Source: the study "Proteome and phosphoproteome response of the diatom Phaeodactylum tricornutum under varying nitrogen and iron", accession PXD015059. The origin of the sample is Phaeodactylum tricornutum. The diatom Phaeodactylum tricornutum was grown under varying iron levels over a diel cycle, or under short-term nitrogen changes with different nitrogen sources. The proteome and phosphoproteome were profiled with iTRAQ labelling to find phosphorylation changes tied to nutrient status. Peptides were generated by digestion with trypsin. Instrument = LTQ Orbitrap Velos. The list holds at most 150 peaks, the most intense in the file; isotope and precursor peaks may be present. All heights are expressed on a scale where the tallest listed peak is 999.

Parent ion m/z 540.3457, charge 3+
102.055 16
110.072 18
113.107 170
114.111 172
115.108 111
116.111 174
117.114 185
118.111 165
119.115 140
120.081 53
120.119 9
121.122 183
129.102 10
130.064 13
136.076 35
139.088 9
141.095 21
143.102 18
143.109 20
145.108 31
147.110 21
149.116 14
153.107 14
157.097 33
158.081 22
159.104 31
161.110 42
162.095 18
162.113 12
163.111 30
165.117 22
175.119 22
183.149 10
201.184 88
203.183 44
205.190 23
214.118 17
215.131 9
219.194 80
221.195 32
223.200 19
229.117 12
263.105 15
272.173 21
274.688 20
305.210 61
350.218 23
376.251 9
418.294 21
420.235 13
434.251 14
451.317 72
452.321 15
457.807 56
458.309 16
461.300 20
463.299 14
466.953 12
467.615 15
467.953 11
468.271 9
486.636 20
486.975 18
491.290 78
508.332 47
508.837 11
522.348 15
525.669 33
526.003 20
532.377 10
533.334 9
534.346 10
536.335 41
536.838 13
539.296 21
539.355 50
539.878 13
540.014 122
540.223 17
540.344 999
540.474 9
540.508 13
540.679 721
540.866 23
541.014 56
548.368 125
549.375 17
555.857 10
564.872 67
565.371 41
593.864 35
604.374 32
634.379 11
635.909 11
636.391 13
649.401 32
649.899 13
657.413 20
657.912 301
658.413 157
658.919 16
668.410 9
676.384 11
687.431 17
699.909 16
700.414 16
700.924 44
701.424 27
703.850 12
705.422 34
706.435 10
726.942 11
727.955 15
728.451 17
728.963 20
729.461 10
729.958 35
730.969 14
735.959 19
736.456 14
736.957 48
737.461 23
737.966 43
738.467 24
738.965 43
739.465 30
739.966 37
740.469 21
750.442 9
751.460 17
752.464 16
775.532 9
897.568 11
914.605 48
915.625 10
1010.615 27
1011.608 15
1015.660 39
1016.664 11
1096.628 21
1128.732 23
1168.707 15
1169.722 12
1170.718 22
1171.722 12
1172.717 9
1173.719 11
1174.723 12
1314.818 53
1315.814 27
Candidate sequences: {"[iTRAQ8plex]-WLTPLRPK[iTRAQ8plex]": "95%"}
Modified residues: an iTRAQ 8-plex tag on the N-terminus and an iTRAQ 8-plex tag on K8
Chemical formula: C63[13C]14H127N19[15N]2O16
Calculated monoisotopic mass: 1618.0180 Da
Mass error: -1.7 ppm
Matched intensity: 58%
Source protein: subtilisin (PTTT1_LOCUS53705, A0A8J9TFG4)
Taxon: Phaeodactylum tricornutum
Order taken from the database: P4-R6
Assigned peaks: 113.11: reporter ion | 114.11: reporter ion | 115.11: reporter ion | 116.11: reporter ion | 117.11: reporter ion | 118.11: reporter ion | 119.12: reporter ion | 120.12: reporter ion | 121.12: reporter ion | 274.69: y2^2+ | 305.21: intact tag | 451.32: y1 | 452.32: y1 isotope | 457.81: y5^2+ | 458.31: y5^2+ isotope | 463.30: a1 | 491.29: b1 | 508.33: y6^2+ | 508.84: y6^2+ isotope | 534.35: precursor-18^3+ | 536.34: b6^2+ | 536.84: b6^2+ isotope | 540.34: precursor^3+ | 540.68: precursor^3+ isotope | 541.01: precursor^3+ 2nd isotope | 548.37: y2 | 549.38: y2 isotope | 564.87: y7^2+ | 565.37: y7^2+ isotope | 604.37: b2 | 705.42: b3 | 914.61: y5 | 1015.66: y6 | 1016.66: y6 isotope | 1128.73: y7 | 1168.71: b7